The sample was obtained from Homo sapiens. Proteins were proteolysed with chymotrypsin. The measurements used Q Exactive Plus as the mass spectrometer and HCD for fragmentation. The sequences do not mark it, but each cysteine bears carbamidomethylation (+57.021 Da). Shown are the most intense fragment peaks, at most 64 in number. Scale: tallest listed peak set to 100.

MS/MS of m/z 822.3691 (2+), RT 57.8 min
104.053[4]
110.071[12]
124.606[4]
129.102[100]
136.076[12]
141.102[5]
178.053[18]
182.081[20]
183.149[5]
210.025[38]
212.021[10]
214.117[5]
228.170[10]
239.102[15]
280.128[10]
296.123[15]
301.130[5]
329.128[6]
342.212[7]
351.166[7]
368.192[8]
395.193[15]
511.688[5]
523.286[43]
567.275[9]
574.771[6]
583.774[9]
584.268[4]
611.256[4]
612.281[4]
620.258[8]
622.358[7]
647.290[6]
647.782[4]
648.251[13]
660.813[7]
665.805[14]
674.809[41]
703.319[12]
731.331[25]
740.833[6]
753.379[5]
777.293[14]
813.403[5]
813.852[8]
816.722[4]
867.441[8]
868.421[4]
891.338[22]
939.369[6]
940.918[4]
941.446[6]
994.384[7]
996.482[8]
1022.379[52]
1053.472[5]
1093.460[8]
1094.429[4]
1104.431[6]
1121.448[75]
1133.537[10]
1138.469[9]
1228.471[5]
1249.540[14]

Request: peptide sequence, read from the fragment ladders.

Taking the precursor at m/z 822.3691 with its charge of 2+, we get a neutral mass of 1642.724 Da.

y series, reading in from the C-terminus, initial value water plus a proton (19.018):
y1 182.081: +163.063 = Y
y2 239.102: +57.021 = G
y3 296.123: +57.021 = G
y4 395.193: +99.070 = V
y5 523.286: +128.093 = K
y6 622.358: +99.072 = V
y8 867.441: +245.083 = a gap that fits M + N (order open)
y9 996.482: +129.041 = E
y10 1133.537: +137.055 = H
Taking the last y ion from MH+ leaves 510.19 = residues not identified by this step

From a start of one proton (1.007), the b ions read from the N-terminal end:
b(n) 280.128: +279.121 = residues not identified by this step
b(n) 351.166: +71.038 = A
b(n) 648.251: +297.085 = a gap that fits C(+57.02) + H (order open)
b(n) 777.293: +129.042 = E
b(n) 891.338: +114.045 = N
b(n) 1022.379: +131.041 = M
b(n) 1121.448: +99.069 = V
b(n) 1249.540: +128.092 = K

Given the precursor mass, the b ion at 351.166 and the y ion at 1133.537 break bonds that are 160.04 apart: C(+57.02)

Combined: [gap 279.121]ACHENMVKVGGY. These steps give only the mass of each gap.

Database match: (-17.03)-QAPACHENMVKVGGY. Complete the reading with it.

Gap 279.121 -> (-17.03)-QAP (279.122)
Calculated mass 1642.723 Da; observed 1642.724 Da.

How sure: almost certain
Peak labels:
104.053  immonium M
110.071  immonium H
136.076  immonium Y
182.081  y1
214.117  VGG internal
228.170  VK internal
239.102  y2
280.128  b3
296.123  y3
329.128  PAC internal
342.212  KVGG internal
351.166  b4
395.193  y4
511.688  b9++
523.286  y5
567.275  y10++
620.258  a6
622.358  y6
647.290  y11++
648.251  b6
665.805  b12-H2O++
674.809  b12++
703.319  b13++
731.331  y13++
777.293  b7
813.852  p-NH3++
867.441  y8
891.338  b8
994.384  a9
996.482  y9
1022.379  b9
1121.448  b10
1133.537  y10
1249.540  b11